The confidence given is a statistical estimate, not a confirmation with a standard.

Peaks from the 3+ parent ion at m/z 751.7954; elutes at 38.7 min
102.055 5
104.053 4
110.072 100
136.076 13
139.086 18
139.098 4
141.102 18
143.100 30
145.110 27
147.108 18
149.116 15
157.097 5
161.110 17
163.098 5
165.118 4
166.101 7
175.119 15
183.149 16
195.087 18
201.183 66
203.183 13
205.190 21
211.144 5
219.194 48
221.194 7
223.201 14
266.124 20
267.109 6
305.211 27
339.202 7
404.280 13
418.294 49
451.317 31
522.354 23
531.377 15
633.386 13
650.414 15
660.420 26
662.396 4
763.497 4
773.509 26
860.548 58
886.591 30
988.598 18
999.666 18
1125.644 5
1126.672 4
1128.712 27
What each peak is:
451.317	y1 +K[+304.2054]
522.354	y2 +A
650.414	y3 +Q
763.497	y4 +I
860.548	y5 +P
988.598	y7 +GA
418.294	b1 +[+304.2054]-I
531.377	b2 +I
660.420	b3 +E
773.509	b4 +I
886.591	b5 +L
999.666	b6 +L
1128.712	b7 +E
633.386	b8^2 +H
183.149	int(PI-28)
195.087	int(HG)
211.144	int(PI)
266.124	int(HGA)
267.109	int(EH)
339.202	int(PIQ)
102.055	imm E
110.072	imm H
305.211	intact tag
Call: [+304.2054]-IIEILLEHGAPIQAK[+304.2054] (secure, 99%)
Mods: an iTRAQ 8-plex tag on the N-terminus and an iTRAQ 8-plex tag on K15 | Theoretical neutral mass: 2252.3718 Da | Explained intensity: 59% | Bond coverage: 13 of 14 | From protein: Ankyrin 1, erythrocytic b (ANK1, A0A3Q1FFC6) | Location: 97-111 | Neutral mass: 2252.364 Da | Stretches of unproven order: G9-A10

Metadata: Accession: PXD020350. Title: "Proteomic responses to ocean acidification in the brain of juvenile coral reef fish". Organism: Acanthochromis polyacanthus. Experimental condition: material: whole brain; time: juvenile, 5 weeks old; extract: protein, tryptic peptides, SCX fractionated; mixed channels: control and elevated CO2 (short-term, long-term, inter-generational) for sensitive and tolerant parental phenotypes. Digested with trypsin. Note that the instrument was Q Exactive HF.